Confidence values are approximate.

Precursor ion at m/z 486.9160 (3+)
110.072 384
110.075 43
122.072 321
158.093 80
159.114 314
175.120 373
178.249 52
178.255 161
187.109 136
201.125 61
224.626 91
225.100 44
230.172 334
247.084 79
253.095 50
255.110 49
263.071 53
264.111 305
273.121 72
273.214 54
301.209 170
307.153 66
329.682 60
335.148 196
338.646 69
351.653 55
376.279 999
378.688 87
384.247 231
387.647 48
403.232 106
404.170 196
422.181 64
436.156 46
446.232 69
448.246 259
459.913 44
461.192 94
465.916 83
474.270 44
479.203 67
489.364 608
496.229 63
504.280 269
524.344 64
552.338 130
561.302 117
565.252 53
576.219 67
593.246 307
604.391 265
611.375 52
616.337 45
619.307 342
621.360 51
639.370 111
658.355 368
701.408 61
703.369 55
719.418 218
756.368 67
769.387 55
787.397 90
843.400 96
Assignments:
mz,ion
175.12,y1 +R
403.23,y3 +ID
504.28,y4 +T
619.31,y5 +D
756.37,y6 +H
378.69,y6^2+
843.40,y7 +S
301.21,b1 +[+229.1629]-A
448.25,b2 +M[+15.9949]
616.34,b4 +PA
703.37,b5 +S
158.09,y1-NH3
273.12,y2-NH3
384.25,b2-CH4SO
552.34,b4-CH4SO
639.37,b5-CH4SO
273.21,a1
110.07,imm(H)
230.17,intact tag
Best hit: [+229.1629]-AM[+15.9949]PASHDTIDR (99%)
Elemental formula: C57[13C]4H100N17[15N]O21S; Precursor mass error: +8.6 ppm; Observed mass: 1457.726 Da

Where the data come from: Species sampled: Desulfitobacterium hafniense DCB-2. Sample details: strain: DCB-2; material: cells; extract: OFF-Gel peptide fraction; fraction: 02. Cleaved with trypsin. MS/MS on Orbitrap Fusion Lumos, fragmentation by HCD.